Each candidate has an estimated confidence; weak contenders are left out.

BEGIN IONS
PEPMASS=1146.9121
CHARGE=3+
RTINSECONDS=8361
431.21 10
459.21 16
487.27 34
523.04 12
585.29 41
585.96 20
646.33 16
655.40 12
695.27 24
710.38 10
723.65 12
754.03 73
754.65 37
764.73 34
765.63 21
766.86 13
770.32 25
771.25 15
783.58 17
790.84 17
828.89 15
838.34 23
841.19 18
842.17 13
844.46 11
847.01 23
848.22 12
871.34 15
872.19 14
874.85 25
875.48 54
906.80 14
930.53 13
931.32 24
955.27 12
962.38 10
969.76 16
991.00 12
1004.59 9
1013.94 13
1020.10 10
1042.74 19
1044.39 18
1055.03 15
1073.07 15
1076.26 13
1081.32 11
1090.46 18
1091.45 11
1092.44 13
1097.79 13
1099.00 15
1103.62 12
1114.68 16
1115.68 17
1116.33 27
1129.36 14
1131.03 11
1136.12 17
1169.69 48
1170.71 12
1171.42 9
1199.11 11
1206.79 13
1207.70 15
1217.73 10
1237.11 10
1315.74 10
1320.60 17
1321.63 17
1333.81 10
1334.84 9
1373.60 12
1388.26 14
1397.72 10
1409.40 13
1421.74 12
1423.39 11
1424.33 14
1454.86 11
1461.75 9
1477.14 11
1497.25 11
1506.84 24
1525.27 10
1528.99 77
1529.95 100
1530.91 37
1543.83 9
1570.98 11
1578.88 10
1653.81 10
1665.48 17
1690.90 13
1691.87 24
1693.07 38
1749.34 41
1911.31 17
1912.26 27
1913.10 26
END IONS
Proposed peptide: (+229.16)-TGVPADC(+57.02)IYNWALGYPFDPTTSHQAAK(+229.16) [99%]
Formula: C151[13C]8H234N36[15N]2O45S | Taxon: Paratrimastix pyriformis | Observed mass: 3437.714 Da | Order taken from the database: T1-V3, P4-A5, I8-Y9, A12-L13, F17-D18, P19-S22, Q24-K27
Fragment ions: y12 (1528.99), b11^2 (754.03), y9 (1169.69), y9^2 (585.29), b3 (487.27), y14^2 or b14^2 (874.85), b6 (770.32), y13 (1691.87), b11 (1506.84), b10 (1320.60), y5 (783.58), b10 isotope (1321.63), y4 (646.33), b6 isotope (771.25), b9 (1206.79), b7 (930.53), b13 (1690.90), y9 isotope (1170.71), b5 (655.40), y24^2 (1477.14), b16^2 (1004.59)

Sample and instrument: Biological source: Paratrimastix pyriformis. Sample details: material: cells; tmt channels: differential centrifugation subcellular fractions (LOPIT). Proteolysis was carried out with trypsin. Spectra from Orbitrap Fusion, fragmentation method CID. Expect fragment mass errors of up to 0.5 m/z.